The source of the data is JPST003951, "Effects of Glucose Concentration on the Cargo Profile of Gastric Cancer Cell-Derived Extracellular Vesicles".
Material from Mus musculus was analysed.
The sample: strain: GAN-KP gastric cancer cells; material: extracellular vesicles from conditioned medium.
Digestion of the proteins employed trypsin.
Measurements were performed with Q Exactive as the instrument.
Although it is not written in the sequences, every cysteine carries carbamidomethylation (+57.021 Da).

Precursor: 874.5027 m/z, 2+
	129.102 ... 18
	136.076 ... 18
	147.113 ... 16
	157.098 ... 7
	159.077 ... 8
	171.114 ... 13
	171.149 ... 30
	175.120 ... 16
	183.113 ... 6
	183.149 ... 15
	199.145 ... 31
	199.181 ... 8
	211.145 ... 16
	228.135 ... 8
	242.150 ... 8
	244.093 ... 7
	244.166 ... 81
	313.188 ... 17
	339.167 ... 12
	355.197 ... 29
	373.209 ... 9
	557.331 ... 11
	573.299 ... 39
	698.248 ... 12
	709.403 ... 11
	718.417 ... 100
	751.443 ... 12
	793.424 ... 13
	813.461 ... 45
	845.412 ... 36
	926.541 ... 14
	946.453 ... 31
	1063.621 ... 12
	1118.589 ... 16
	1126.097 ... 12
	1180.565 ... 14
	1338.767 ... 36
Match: VVNPPTLTQLQALEPK, probability 0.99
Mods: none; Calculated mass: 1746.9880 Da; Mass error: +1.6 ppm; Explained intensity: 54%; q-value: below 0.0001; From protein: Acyl-coenzyme A thioesterase 8 (Acot8, P58137); Protein positions: 190-205; Taxon: Mus musculus; Observed mass: 1746.991 Da
Annotation:
y1	147.113
y2	244.166
y3	373.209
y5	557.331
y8	926.541
y12	1338.767
y13^2	718.417
b2	199.145
b3	313.188
b10	1063.621
y1-18	129.102
y3-18	355.197
y13-18^2	709.403
a2	171.149
internal-QL	242.150